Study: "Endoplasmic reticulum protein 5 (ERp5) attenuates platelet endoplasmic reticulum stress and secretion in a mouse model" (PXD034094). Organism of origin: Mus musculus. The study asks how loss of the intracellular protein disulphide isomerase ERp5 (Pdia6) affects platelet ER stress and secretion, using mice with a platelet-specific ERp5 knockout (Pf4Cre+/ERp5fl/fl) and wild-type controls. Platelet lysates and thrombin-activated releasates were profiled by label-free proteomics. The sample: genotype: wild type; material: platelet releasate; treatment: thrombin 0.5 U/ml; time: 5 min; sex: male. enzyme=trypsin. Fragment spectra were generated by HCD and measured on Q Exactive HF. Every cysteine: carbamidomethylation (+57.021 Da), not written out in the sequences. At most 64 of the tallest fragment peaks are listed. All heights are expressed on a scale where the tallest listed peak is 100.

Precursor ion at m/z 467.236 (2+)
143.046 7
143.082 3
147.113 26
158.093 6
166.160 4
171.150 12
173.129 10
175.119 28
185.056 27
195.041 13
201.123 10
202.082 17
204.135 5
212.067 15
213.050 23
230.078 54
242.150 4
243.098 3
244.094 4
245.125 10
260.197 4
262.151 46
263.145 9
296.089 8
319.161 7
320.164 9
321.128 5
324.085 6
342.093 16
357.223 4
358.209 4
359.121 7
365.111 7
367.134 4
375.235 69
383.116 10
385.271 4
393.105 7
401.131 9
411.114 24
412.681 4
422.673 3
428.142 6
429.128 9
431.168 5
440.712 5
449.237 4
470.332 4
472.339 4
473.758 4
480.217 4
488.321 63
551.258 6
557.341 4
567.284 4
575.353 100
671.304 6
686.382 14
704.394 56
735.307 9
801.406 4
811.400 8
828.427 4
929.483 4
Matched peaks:
175.119 y1
262.151 y2
375.235 y3
488.321 y4
575.353 y5
704.394 y6
230.078 b2
359.121 b3
158.093 y1-NH3
245.125 y2-NH3
357.223 y3-H2O
358.209 y3-NH3
557.341 y5-H2O
686.382 y6-H2O
801.406 y7-NH3
212.067 b2-H2O
213.050 b2-NH3
342.093 b3-NH3
428.142 b4-H2O
429.128 b4-NH3
202.082 a2
173.129 internal SL-CO
201.123 internal SL
244.094 internal NE
Candidate peptides:
1. DNESLISR, probability 0.99
Matched intensity: 66%
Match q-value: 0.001
From protein: Acetylcholinesterase (Ache, P21836)
Location: 380-387
Observed mass: 932.457 Da
Order taken from the database: D1-N2